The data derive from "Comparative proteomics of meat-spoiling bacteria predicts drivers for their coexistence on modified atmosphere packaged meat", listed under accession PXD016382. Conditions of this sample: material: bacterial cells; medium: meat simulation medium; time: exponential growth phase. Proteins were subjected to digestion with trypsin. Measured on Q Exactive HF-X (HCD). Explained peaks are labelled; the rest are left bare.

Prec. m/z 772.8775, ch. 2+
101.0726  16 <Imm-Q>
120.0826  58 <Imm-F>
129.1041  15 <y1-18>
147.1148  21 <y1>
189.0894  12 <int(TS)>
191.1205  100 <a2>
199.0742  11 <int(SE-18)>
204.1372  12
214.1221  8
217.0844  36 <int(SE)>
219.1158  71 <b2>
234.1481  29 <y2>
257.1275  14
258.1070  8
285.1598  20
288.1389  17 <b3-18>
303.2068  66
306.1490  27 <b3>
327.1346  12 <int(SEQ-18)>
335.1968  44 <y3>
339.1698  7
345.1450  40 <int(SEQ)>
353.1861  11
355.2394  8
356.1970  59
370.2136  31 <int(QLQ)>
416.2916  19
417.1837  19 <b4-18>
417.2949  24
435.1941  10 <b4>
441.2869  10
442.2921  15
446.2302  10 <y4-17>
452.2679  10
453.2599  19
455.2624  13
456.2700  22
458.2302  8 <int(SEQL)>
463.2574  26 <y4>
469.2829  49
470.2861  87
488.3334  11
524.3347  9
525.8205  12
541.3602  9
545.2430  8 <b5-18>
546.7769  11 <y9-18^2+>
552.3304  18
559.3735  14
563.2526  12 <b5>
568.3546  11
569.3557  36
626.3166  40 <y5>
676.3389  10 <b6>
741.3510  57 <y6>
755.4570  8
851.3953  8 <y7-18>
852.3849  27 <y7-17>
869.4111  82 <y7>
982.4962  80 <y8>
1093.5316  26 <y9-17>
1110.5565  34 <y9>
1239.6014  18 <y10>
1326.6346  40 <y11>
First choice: AFSEQLQDYQTSK
Confidence: almost certain, 99%
Mods: none | Chemical formula: C67H101N17O25 | Precursor mass error: +16.2 ppm | Explained intensity: 64% | Backbone bonds with an ion: 11 of 12 | Source protein: YdhG-like domain-containing protein (CKN69_03200, A0A7Z8CZT5) | Position in protein: 75-87 | Species: Carnobacterium divergens